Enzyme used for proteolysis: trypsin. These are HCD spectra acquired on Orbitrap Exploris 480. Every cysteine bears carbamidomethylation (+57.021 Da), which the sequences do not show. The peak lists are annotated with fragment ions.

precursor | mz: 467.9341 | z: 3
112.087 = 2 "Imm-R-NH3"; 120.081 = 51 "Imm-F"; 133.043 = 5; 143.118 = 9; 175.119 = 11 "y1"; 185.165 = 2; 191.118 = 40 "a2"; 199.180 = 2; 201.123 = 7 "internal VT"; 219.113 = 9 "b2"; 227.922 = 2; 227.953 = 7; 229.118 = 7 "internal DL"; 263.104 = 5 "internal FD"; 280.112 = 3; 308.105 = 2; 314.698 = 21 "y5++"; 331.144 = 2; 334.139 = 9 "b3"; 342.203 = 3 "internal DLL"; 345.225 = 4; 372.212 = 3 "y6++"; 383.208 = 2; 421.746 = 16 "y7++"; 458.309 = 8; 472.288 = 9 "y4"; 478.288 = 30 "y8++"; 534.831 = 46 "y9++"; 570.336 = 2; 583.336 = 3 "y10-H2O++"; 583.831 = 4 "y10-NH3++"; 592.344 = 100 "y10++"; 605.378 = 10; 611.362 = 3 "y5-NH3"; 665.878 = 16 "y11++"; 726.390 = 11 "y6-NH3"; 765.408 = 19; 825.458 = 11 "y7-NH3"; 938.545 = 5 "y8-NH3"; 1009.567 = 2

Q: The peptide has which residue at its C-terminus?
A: R, that is, arginine.

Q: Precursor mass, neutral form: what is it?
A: Taking the proton mass 1.00728 off the m/z and then multiplying by 3 gives 1400.780 Da.

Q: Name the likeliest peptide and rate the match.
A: AFDLLVDRPVTR 99%
Apparently also in the isolation window: GICFIVAR [z=2] - b3 = 331.144, y3 = 345.225, y4 = 458.309, y5 = 605.378, y6 = 765.408